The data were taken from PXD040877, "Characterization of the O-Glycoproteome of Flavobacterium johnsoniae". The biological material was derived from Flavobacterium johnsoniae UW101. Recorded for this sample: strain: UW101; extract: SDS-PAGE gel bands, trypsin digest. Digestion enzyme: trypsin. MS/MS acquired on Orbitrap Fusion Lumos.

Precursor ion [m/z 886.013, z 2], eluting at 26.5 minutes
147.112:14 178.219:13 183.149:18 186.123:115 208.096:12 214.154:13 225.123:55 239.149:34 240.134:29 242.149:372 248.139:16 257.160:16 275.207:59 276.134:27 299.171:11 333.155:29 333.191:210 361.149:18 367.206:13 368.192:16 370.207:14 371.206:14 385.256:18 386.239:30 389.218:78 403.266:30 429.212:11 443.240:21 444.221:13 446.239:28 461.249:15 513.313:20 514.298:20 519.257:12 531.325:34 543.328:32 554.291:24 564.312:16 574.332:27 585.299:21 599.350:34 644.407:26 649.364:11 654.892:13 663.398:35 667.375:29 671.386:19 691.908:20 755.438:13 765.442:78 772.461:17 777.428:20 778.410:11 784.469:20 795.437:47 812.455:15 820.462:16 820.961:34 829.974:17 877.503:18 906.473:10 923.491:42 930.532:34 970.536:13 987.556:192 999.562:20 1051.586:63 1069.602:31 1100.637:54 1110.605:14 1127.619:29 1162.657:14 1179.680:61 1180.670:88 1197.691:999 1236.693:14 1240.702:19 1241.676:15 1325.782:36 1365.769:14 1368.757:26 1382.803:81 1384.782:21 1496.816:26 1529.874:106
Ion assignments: y1 +K 147.112, y2 +K 275.207, y3 +Q 403.266, y4 +Q 531.325, y5 +L 644.407, y6 +Q 772.461, y8 +GT 930.532, y9 +G 987.556, y10 +I 1100.637, y11 +P 1197.691, y11^2 599.350, y12 +K 1325.782, y12^2 663.398, y13 +G 1382.803, y13^2 691.908, y14 +F 1529.874, y14^2 765.442, b2 +IQ 242.149, b3 +F 389.218, b4 +G 446.239, b5 +K 574.332, b6 +P 671.386, b7 +I 784.469, b10 +GGT 999.562, b11 +Q 1127.619, b11^2 564.312, b12 +L 1240.702, b13 +Q 1368.757, b14 +Q 1496.816, y3-18 385.256, y3-17 386.239, y4-18 513.313, y4-17 514.298, y6-17 755.438, y9-17 970.536, y11-18 1179.680, y11-17 1180.670, y13-17 1365.769, y15-18^2 820.462, y15-17^2 820.961, b2-17 225.123, b3-18 371.206, b4-17 429.212, a2 214.154, precursor-17^2 877.503, GK internal 186.123, QF-28 internal 248.139, QK internal 257.160, QF internal 276.134, QFG internal 333.155, FGK internal 333.191, QLQ internal 370.207, QFGK internal 461.249, PIGGTQ internal 554.291
Leading candidate: IQFGKPIGGTQLQQKK [confident, 99%]
Modifications: none | Monoisotopic mass: 1770.0152 Da | Matched intensity: 84% | Cleavages seen: 13 of 15 | Taxon: Flavobacterium johnsoniae | Precursor neutral mass: 1770.011 Da